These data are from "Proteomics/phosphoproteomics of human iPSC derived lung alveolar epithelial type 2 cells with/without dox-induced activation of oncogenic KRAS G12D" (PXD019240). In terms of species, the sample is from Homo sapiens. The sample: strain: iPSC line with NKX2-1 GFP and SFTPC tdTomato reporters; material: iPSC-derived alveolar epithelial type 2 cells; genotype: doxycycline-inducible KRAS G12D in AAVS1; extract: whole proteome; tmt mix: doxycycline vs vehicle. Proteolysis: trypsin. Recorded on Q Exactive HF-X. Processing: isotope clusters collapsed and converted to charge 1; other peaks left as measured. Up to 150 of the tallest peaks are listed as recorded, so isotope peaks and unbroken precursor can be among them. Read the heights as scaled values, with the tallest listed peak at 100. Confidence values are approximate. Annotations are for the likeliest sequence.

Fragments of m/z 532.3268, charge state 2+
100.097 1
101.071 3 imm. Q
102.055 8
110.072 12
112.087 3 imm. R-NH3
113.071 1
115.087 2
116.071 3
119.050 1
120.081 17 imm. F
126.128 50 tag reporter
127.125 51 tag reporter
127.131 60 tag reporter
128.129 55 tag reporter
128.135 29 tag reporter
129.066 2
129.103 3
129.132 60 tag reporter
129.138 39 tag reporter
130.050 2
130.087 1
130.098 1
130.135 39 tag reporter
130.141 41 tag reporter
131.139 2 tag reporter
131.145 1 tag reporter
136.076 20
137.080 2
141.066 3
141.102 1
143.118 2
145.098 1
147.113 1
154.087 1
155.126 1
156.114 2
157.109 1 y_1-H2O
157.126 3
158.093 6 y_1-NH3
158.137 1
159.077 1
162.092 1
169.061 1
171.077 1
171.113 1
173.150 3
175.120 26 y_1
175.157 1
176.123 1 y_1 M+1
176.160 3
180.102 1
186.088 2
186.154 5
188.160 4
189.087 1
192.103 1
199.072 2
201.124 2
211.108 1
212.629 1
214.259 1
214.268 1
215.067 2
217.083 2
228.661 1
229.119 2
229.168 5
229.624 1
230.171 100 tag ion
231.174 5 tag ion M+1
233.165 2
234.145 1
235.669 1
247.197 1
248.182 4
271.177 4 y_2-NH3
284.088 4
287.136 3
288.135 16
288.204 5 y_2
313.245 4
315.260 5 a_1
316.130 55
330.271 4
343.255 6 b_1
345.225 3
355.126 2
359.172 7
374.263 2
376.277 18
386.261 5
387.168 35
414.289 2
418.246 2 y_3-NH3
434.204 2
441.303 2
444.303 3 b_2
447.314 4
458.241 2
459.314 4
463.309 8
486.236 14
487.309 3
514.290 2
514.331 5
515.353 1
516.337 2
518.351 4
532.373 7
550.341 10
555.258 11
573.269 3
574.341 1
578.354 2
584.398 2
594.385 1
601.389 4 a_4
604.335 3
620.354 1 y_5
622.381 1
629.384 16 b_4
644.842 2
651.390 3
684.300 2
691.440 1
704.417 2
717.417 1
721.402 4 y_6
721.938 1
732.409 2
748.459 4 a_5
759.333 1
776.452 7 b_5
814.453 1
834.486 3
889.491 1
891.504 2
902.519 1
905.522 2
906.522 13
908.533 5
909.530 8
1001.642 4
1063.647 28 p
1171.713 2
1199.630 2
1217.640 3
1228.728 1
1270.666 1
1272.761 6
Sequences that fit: {"[+229.1629]-LTGQFIR": "90%"}
Mods: a TMT 6/10/11-plex tag on the N-terminus
Chemical formula: C46[13C]4H83N12[15N]O12
Precursor mass error: +0.2 ppm
Share of listed intensity explained: 60%
Cleavages seen: 5 of 6
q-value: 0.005
Source protein: Kinesin-like protein KIF1C (KIF1C, O43896)
Residues: 534-540
Order taken from the database: G3-Q4